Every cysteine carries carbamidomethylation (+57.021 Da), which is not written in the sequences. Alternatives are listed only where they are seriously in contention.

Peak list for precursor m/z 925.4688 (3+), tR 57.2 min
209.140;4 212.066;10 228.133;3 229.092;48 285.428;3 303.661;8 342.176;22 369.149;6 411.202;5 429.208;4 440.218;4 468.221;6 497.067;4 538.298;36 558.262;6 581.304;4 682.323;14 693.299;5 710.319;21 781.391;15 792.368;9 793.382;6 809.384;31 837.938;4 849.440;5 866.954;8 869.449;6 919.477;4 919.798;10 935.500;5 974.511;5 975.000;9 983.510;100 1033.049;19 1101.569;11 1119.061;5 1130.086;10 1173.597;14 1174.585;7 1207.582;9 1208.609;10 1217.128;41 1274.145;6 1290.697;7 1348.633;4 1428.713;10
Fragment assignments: 538.30 -> y4, 1207.58 -> y10, 837.94 -> y14++, 983.51 -> y17++ +PHG, 1033.05 -> y18++ +V, 1101.57 -> y19++ +H, 1130.09 -> y20++ +G, 1173.60 -> y21++ +S, 1217.13 -> y22++ +S, 849.44 -> y23+++ +I, 229.09 -> b2 +NN, 342.18 -> b3 +I, 429.21 -> b4 +S, 710.32 -> b7 +SGH, 809.38 -> b8 +V, 1119.06 -> b21++, 974.51 -> y17-H2O++, 975.00 -> y17-NH3++, 1208.61 -> y22-NH3++, 212.07 -> b2-NH3, 411.20 -> b4-H2O, 693.30 -> b7-NH3, 792.37 -> b8-NH3, 682.32 -> a7, 781.39 -> a8, 919.48 -> p-H2O+++, 919.80 -> p-NH3+++, 228.13 -> internal NI, 369.15 -> internal SSGH
Suggested sequence: NNISSGHVPHGPLTRPSEQLDYLSR, probability 90%
Modifications: none | Molecular formula: C119H188N38O39 | Monoisotopic mass: 2773.3896 Da | Explained intensity: 83% | Bond coverage: 10 of 24 | From protein: Double-stranded RNA-binding protein Staufen homolog 1 (STAU1, O95793) | Position in protein: 474-498 | Protein's organism: Homo sapiens | Order not shown by the fragments: P9-G11, P12-R15, P16-D21, Y22-R25

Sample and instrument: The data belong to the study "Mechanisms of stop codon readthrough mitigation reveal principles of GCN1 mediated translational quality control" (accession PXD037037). The study covers Caenorhabditis elegans and Homo sapiens. Enzyme: trypsin. Acquisition details: instrument Q Exactive HF, fragmentation HCD.